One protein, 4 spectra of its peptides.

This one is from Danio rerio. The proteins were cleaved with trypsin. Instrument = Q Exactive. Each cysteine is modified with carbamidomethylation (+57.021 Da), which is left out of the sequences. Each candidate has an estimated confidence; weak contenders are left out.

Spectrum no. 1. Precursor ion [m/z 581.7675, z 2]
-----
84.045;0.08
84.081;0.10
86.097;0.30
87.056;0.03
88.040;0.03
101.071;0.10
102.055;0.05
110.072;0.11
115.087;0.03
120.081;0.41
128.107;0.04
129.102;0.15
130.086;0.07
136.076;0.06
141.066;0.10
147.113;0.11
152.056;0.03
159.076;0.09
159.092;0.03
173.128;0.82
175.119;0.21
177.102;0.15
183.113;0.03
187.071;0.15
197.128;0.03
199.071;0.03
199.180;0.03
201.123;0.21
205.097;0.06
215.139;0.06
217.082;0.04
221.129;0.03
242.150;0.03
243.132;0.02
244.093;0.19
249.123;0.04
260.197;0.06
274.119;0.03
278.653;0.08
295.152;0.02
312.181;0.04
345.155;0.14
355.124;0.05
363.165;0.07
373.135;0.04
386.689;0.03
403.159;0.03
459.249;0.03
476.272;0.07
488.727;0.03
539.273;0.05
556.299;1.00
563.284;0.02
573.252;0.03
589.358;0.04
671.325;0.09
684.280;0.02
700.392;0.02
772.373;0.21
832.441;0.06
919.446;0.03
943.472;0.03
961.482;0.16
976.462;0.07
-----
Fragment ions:
y1 +R 175.119
y2 +H 312.181
y3 +F 459.249
y4 +P 556.299
y5 +D 671.325
y6 +T 772.373
y6^2 386.689
y7 +F 919.446
y8 +G 976.462
b2 +AD 187.071
b3 +G 244.093
y2-NH3 295.152
y4-NH3 539.273
a2 159.076
prec-NH3^2 573.252
int GF-CO 177.102
int TD-H2O 199.071
int GF 205.097
int TD 217.082
int FT-CO 221.129
int FT 249.123
imm. D 88.040
imm. H 110.072
imm. F 120.081
Peptide: ADGFTDPFHR
Reliability: 99%
Next best: none
Looks chimeric with: TVEDQLSEIK, charge 2, m/z 581.30; its peaks: y1 147.113, b2 201.123, y2 260.197, y4 476.272, y5 589.358, y7 832.441, y8 961.482

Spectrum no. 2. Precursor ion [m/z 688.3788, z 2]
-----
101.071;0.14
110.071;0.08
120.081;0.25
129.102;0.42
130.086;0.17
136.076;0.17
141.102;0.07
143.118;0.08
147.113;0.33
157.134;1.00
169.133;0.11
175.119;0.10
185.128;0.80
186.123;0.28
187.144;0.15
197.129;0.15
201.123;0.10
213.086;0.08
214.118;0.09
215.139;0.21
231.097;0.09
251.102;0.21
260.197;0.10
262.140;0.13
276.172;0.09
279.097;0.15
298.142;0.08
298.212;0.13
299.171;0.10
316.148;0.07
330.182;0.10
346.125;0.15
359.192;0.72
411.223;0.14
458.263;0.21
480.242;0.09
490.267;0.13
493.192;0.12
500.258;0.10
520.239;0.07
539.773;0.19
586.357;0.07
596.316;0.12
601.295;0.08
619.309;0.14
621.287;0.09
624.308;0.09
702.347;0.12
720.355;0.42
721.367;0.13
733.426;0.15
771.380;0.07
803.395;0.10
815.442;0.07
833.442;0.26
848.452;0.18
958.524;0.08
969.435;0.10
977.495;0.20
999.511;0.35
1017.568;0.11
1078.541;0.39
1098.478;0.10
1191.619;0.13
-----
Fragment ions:
y1 +K 147.113
y2 +D 262.140
y3 +P 359.192
y4 +V 458.263
y5 +K 586.357
y6 +F 733.426
y7 +D 848.452
y8 +E 977.495
y9 +T 1078.541
y9^2 539.773
y10 +I 1191.619
y10^2 596.316
b2 +AI 185.128
b3 +I 298.212
b9 1017.568
y1-H2O 129.102
y1-NH3 130.086
y8-H2O^2 480.242
a2 157.134
int VP-CO 169.133
int IT-CO 187.144
int VP 197.129
int PD 213.086
int IT 215.139
int TE 231.097
int FK 276.172
int TED 346.125
int DFKV 490.267
int TEDF 493.192
int EDFK 520.239
imm. F 120.081
Peptide: AIITEDFKVPDK
Reliability: 99%
Next best: none

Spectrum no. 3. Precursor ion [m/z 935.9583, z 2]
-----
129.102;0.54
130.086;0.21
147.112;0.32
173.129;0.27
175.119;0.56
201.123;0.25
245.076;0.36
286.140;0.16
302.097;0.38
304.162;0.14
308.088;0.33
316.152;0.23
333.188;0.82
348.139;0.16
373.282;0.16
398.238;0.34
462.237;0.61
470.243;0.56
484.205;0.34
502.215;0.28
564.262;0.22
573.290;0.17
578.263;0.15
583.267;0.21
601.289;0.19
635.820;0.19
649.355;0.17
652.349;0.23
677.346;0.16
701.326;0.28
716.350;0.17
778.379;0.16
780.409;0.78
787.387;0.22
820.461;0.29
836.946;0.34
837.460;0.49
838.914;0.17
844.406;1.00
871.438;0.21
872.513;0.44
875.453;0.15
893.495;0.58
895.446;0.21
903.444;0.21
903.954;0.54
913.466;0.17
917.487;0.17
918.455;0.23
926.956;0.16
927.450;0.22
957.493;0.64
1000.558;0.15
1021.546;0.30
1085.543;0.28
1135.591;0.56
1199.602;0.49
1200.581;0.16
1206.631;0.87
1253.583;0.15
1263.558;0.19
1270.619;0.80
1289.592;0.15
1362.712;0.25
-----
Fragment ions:
y1 +R 175.119
y3 +GT 333.188
y4 +H 470.243
y6 +M(ox)V 716.350
y7 +A 787.387
y8 +G 844.406
y9 +L 957.493
y10 +Q 1085.543
y11 +N 1199.602
y12 +A 1270.619
y12^2 635.820
y15^2 +EGV 778.379
b2 +SL 201.123
b3 +D 316.152
b5 +EG 502.215
b6 +V 601.289
y6-CH4SO 652.349
y8-CH4SO 780.409
y9-CH4SO 893.495
y10-CH4SO 1021.546
y11-CH4SO 1135.591
y12-CH4SO 1206.631
y12-NH3 1253.583
b5-H2O 484.205
b6-H2O 583.267
a2 173.129
a6 573.290
prec-CH4SO^2 903.954
prec-H2O^2 926.956
prec-NH3^2 927.450
int EGV 286.140
int DEG 302.097
Peptide: SLDEGVANQLGAM(ox)VHGTR
Reliability: 99%
Next best: none

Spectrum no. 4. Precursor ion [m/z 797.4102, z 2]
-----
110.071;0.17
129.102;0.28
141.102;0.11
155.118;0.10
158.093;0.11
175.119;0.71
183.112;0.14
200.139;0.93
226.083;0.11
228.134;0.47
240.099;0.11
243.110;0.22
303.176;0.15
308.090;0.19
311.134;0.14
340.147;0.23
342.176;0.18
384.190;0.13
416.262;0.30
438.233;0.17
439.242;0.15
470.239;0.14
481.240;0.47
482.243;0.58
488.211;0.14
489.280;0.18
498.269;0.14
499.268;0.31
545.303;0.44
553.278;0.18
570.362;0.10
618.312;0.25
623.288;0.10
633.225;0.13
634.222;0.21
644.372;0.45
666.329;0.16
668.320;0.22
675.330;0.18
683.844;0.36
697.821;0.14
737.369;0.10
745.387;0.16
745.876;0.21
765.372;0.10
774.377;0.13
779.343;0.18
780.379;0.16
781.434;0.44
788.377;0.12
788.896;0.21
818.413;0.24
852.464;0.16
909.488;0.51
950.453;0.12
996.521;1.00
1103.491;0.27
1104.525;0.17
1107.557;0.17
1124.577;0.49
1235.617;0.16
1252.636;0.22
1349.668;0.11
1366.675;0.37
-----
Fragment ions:
y1 +R 175.119
y2 +Q 303.176
y3 +L 416.262
y4 +E 545.303
y5 +V 644.372
y6 +H 781.434
y7 +A 852.464
y8 +G 909.488
y9 +S 996.521
y10 +Q 1124.577
y11 +Q 1252.636
y12 +N 1366.675
y12^2 683.844
b2 +NI 228.134
b3 +N 342.176
b4 +Q 470.239
y1-NH3 158.093
y10-NH3 1107.557
y11-NH3 1235.617
y11-NH3^2 618.312
y12-NH3^2 675.330
a2 200.139
prec-NH3^2 788.896
int NQ 243.110
imm. H 110.071
Peptide: NINQQSGAHVELQR
Reliability: 99%
Next best: none

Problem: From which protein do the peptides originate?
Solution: Far upstream element-binding protein 3 isoform X1 (fubp3, A0AC58JIU8).

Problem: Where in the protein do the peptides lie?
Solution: ADGFTDPFHR (21-30), SLDEGVANQLGAMVHGTR (64-81), AIITEDFKVPDK (82-93), NINQQSGAHVELQR (384-397).

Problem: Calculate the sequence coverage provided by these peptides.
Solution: 54 of 643 residues, which is 8%.